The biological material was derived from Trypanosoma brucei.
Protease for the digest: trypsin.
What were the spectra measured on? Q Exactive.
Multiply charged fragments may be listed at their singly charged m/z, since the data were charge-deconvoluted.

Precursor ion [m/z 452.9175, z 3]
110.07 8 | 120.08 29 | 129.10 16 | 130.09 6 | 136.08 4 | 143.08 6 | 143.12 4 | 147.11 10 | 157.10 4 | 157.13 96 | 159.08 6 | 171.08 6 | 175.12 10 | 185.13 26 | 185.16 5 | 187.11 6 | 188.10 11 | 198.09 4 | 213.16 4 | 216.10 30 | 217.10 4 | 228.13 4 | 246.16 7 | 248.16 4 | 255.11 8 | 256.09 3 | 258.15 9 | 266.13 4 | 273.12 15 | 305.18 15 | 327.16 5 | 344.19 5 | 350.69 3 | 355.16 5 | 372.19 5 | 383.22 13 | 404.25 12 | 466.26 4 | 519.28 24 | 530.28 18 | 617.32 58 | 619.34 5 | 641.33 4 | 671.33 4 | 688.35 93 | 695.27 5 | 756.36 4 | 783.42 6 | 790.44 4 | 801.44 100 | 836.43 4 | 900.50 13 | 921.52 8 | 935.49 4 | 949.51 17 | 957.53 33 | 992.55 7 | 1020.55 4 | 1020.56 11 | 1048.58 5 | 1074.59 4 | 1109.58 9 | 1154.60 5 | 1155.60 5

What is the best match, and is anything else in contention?
ALNTGVLASFHAR
P(correct): 0.99

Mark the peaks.
y7 at 801.44, a2 at 157.13, y6 at 688.35, y5 at 617.32, y9 at 957.53, int(NT) at 216.10, imm F at 120.08, b2 at 185.13, y4 at 530.28, int(GV-CO) at 129.10, int(NTG) at 273.12, y8 at 900.50, y3 at 383.22, int(NT-CO) at 188.10, y1 at 175.12, int(TGV) at 258.15, imm H at 110.07, int(NTG-H2O) at 255.11, y2 at 246.16, int(TG) at 159.08, int(NTGV) at 372.19, y11-NH3 at 1155.60, y11-H2O at 1154.60, int(VL-CO) at 185.16, int(NT-H2O) at 198.09, int(LN) at 228.13, y6-NH3 at 671.33, int(VL) at 213.16, int(GV) at 157.10

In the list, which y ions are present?
y1, y2, y3, y4, y5, y6, y7, y8 and y9.

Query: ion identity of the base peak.
At m/z 801.44: y7, corresponding to the last 7 residues (LASFHAR), charge 1+.

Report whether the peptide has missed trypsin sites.
Missed cleavages: none.